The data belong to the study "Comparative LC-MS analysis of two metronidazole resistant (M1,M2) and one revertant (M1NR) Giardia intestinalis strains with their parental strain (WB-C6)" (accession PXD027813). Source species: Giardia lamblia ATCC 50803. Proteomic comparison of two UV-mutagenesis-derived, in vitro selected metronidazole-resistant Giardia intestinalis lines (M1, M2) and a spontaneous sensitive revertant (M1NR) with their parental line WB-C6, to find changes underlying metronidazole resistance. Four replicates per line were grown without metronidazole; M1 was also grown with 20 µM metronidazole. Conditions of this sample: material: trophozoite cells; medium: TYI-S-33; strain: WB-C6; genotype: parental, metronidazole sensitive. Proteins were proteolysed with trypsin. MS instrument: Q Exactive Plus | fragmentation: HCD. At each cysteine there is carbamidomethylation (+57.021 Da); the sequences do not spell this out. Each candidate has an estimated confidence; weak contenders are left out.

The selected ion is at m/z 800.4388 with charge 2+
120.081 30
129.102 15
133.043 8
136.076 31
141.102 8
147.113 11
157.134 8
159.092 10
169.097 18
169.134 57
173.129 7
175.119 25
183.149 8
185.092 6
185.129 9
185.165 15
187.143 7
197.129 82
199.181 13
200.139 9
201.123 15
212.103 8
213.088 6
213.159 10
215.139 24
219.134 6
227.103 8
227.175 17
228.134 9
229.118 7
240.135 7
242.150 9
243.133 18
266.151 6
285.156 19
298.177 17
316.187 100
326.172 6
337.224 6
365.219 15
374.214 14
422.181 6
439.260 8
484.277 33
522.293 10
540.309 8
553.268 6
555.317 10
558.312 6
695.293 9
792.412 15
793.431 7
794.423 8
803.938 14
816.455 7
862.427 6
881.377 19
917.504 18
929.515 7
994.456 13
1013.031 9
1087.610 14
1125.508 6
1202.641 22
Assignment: IGNIDGLTELNATIR
Assignment confidence: 0.90
PTMs: none
Monoisotopic mass: 1598.8628 Da
Bonds covered: 6 of 14
Protein: Protein phosphatases PP1 regulatory subunit SDS22 (GL50803_0017567, A8BU45)
Residues: 120-134
Residues the ladder does not order: I1-N3, G6-L7, E9-I14
Fragment ions: y1 (175.12) | y7 (816.46) | y8 (917.50) | y10 (1087.61) | y11 (1202.64) | b3 (285.16)